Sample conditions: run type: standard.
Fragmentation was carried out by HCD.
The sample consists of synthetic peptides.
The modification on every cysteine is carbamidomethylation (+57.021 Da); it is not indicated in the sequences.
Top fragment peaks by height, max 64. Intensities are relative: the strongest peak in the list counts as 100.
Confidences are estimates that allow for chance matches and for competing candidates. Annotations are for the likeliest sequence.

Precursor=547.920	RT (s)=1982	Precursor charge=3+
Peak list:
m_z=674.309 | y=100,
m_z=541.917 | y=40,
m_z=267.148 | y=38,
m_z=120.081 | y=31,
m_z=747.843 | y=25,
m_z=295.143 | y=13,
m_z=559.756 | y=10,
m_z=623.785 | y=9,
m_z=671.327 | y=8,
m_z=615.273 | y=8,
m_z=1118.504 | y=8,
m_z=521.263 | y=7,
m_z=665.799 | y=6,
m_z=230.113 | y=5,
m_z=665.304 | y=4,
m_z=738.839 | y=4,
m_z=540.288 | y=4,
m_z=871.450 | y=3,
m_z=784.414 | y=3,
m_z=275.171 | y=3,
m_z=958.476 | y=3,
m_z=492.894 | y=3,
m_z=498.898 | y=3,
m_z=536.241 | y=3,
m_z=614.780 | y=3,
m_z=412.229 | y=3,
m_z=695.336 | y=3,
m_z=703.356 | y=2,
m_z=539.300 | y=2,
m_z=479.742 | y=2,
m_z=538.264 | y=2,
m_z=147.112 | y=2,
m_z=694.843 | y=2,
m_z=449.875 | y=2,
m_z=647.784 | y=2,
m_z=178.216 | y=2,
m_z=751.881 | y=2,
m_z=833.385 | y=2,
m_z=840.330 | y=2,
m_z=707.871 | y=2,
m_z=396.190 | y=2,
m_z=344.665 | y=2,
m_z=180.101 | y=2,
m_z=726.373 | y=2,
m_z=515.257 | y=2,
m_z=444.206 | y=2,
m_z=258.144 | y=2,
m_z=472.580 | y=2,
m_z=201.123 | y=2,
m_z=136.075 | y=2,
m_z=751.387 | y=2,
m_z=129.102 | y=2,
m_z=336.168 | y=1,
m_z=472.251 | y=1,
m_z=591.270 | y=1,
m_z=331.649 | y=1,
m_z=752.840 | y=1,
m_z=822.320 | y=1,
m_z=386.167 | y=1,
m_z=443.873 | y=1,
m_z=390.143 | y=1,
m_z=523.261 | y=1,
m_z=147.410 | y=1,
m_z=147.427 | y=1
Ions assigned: 147.112 = y1; 275.171 = y2; 412.229 = y3; 540.288 = y4; 671.327 = y5; 336.168 = y5++; 784.414 = y6; 871.450 = y7; 958.476 = y8; 479.742 = y8++; 1118.504 = y9; 559.756 = y9++; 623.785 = y10++; 674.309 = y11++; 449.875 = y11+++; 747.843 = y12++; 498.898 = y12+++; 295.143 = b2; 396.190 = b3; 129.102 = y1-H2O; 258.144 = y2-NH3; 523.261 = y4-NH3; 614.780 = y10-H2O++; 615.273 = y10-NH3++; 665.304 = y11-H2O++; 665.799 = y11-NH3++; 738.839 = y12-H2O++; 840.330 = b7-H2O; 267.148 = a2; 541.917 = parent-H2O+++; 201.123 = SL internal; 230.113 = TQ internal; 390.143 = TQC internal; 120.081 = imm F
Sequences that fit:
1. FFTQCSSLMQHQK	99%
Modifications: only the fixed ones
Molecular formula: C71H108N20O21S2
Calculated mass: 1640.7439 Da
Matched intensity: 86%
Bonds covered: 12 of 12
Observed mass: 1640.738 Da